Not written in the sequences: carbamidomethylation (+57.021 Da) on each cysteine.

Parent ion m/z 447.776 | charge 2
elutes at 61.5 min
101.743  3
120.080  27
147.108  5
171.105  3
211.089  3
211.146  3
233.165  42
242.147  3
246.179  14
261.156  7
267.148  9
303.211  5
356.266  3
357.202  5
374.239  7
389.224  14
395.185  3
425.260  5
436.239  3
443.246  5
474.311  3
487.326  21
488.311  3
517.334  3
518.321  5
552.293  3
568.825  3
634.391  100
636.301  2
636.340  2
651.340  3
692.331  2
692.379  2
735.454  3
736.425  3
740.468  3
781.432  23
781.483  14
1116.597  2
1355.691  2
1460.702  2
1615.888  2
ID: FLFLNIK
Reliability: less likely
Not ruled out: LFFLQVK, less likely
Neutral mass: 893.537 Da
Matched peaks (top candidate): 374.239 = y3 +NIK | 487.326 = y4 +L | 634.391 = y5 +F | 261.156 = b2 +FL | 233.165 = a2 | 120.080 = immonium F

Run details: The sample analysed here came from Cyprinus carpio. Proteolysis was carried out with trypsin. Tandem mass spectra were obtained on TripleTOF 5600.